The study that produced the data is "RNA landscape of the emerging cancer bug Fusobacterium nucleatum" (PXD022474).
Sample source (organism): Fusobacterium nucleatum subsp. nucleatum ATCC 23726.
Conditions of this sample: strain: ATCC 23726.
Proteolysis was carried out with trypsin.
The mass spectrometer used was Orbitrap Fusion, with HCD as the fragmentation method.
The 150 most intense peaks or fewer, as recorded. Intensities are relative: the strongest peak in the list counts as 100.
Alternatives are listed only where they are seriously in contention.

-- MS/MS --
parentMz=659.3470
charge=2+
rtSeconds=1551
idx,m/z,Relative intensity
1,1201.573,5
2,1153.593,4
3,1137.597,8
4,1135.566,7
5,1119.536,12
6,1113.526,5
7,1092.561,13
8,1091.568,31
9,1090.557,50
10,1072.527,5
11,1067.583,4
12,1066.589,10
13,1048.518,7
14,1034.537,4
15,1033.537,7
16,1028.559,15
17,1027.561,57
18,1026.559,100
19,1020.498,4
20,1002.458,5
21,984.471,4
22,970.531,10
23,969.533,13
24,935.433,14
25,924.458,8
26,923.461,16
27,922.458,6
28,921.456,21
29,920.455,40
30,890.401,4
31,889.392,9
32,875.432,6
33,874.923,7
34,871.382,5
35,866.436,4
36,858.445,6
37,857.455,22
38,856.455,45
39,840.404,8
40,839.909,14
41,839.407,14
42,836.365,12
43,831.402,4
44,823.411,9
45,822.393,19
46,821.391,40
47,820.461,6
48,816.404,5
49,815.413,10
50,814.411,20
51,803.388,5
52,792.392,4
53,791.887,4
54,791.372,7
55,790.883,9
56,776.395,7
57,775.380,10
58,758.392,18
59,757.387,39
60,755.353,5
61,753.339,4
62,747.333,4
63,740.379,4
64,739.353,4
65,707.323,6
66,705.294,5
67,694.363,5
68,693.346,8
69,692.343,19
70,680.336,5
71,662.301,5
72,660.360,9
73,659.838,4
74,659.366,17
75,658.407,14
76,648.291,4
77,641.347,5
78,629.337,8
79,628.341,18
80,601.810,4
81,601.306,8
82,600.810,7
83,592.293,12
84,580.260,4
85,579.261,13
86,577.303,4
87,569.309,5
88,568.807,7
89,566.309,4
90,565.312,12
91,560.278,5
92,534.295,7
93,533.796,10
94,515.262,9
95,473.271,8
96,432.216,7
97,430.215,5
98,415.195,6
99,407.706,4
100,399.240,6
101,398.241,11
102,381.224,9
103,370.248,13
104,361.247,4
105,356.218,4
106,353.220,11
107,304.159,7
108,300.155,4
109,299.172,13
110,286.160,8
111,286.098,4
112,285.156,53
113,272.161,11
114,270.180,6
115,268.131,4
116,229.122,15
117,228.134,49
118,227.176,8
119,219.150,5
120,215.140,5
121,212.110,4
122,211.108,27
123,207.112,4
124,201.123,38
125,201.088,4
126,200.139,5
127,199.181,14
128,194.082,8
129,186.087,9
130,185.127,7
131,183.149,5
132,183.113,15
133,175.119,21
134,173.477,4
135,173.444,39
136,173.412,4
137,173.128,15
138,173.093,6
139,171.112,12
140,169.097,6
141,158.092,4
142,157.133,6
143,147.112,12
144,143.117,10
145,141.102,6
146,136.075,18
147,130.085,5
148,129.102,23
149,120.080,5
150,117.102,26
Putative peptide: VQGLVEIM(ox)QER
Confidence: 0.99
Modifications: oxidation on M8
Molecular formula: C55H96N16O19S
Calculated monoisotopic mass: 1316.6758 Da
Organism: Fusobacterium nucleatum
Neutral mass: 1316.679 Da
Marked peaks: 158.092: y1-NH3; 175.119: y1; 200.139: a2; 211.108: b2-NH3; 212.110: b2-NH3 isotope; 228.134: b2; 268.131: b3-NH3; 270.180: internal GLV; 285.156: b3; 286.160: b3 isotope; 299.172: internal QGL; 304.159: y2; 370.248: a4; 398.241: b4; 399.240: b4 isotope; 415.195: y3-NH3; 432.216: y3; 515.262: y4-CH4SO; 579.261: y4; 580.260: y4 isotope; 600.810: y10-H2O 2+; 601.306: y10-NH3 2+; 601.810: y10-NH3 2+ isotope; 628.341: y5-CH4SO; 692.343: y5; 693.346: y5 isotope; 757.387: y6-CH4SO; 758.392: y6-CH4SO isotope; 803.388: y6-H2O; 821.391: y6; 822.393: y6 isotope; 856.455: y7-CH4SO; 857.455: y7-CH4SO isotope; 920.455: y7; 921.456: y7 isotope; 922.458: y7 2nd isotope; 969.533: y8-CH4SO; 970.531: y8-CH4SO isotope; 1026.559: y9-CH4SO; 1027.561: y9-CH4SO isotope; 1028.559: y9-CH4SO 2nd isotope; 1033.537: y8; 1034.537: y8 isotope; 1072.527: y9-H2O; 1090.557: y9; 1091.568: y9 isotope; 1201.573: y10-NH3